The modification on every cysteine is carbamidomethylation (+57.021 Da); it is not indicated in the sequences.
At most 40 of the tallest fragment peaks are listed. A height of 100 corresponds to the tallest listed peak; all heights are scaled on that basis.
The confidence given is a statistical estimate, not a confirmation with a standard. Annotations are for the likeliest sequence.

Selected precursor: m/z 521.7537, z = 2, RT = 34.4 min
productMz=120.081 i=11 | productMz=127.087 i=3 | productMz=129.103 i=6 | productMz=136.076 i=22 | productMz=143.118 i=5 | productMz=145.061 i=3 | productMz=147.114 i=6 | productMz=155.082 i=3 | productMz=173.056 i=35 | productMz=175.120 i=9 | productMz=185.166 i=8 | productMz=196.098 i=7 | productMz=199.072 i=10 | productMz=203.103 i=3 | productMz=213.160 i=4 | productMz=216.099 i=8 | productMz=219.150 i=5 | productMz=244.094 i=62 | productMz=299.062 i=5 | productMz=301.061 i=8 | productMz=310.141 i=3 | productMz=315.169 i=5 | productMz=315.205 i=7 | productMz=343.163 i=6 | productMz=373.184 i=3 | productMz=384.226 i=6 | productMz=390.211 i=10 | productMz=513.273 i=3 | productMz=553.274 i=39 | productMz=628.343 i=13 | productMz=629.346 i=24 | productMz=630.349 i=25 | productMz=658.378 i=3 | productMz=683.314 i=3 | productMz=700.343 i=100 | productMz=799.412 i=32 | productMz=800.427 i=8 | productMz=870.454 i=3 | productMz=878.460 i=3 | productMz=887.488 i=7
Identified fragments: y1 +R at 175.12, y3 +TN at 390.21, y4 +Y at 553.27, y5 +F at 700.34, y6 +V at 799.41, y7 +A at 870.45, b2 +DG at 173.06, b3 +A at 244.09, b4 +V at 343.16, y3-17 at 373.18, y5-17 at 683.31, a2 at 145.06, a3 at 216.10, a4 at 315.17, Imm-F at 120.08, Imm-Y at 136.08
Possible sequences:
- DGAVFYTNR, probability 0.99
Modified residues: none
Error: +4.7 ppm
Share of listed intensity explained: 67%
Bond coverage: 6 of 8
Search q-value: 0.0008
Observed mass: 1041.493 Da

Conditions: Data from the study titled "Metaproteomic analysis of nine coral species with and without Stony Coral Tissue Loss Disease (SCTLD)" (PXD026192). Conditions of this sample: organism: Diploria labyrinthiformis; material: coral nubbin (tissue with skeleton). Proteolysis was carried out with trypsin. The spectra were recorded on Orbitrap Fusion Lumos.